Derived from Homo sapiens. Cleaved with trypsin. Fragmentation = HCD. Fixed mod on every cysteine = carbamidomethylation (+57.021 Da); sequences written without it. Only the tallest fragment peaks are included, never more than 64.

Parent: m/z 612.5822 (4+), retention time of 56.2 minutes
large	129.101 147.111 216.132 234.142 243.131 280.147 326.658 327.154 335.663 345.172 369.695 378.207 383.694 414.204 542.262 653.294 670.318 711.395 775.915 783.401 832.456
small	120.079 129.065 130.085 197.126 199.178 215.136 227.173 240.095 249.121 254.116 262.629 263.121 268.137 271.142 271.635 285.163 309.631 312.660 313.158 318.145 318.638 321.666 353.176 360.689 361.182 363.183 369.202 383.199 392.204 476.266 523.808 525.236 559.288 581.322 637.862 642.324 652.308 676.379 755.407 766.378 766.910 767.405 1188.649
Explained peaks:
- y1 +K, 147.11
- y2 +S, 234.14
- y3 +E, 363.18
- y4 +L, 476.27
- y6 +SL, 676.38
- y9^2 +RLT, 523.81
- y10^2 +D, 581.32
- y11^2 +L, 637.86
- y12^2 +F, 711.40
- y13^2 +E, 775.92
- y14^2 +L, 832.46
- b2 +QR, 285.16
- b3 +E, 414.20
- b4 +Q, 542.26
- b4^2, 271.64
- b5 +Q, 670.32
- b5^2, 335.66
- b6 +L, 783.40
- b6^2, 392.20
- b19^3, 767.41
- y1-H2O, 129.10
- y1-NH3, 130.09
- y2-H2O, 216.13
- y3-H2O, 345.17
- y13-H2O^2, 766.91
- b2-NH3, 268.14
- b4-NH3, 525.24
- b4-H2O^2, 262.63
- b4-NH3^2, 263.12
- b5-H2O, 652.31
- b5-NH3, 653.29
- b5-H2O^2, 326.66
- b5-NH3^2, 327.15
- b6-NH3, 766.38
- b6-H2O^2, 383.20
- b6-NH3^2, 383.69
- a5, 642.32
- a6, 755.41
- int(LT-H2O), 197.13
- int(LL-CO), 199.18
- int(LT), 215.14
- int(LL), 227.17
- int(LE), 243.13
- Imm-F, 120.08
Likeliest peptide: QREQQLLEFLDRLTSLLESK as its M+1 isotope
Posterior probability: 0.90
Modifications: none; Molecular formula: C107H180N30O35; Organism: Homo sapiens; Order not shown by the fragments: Q1-R2, R12-T14, S15-L16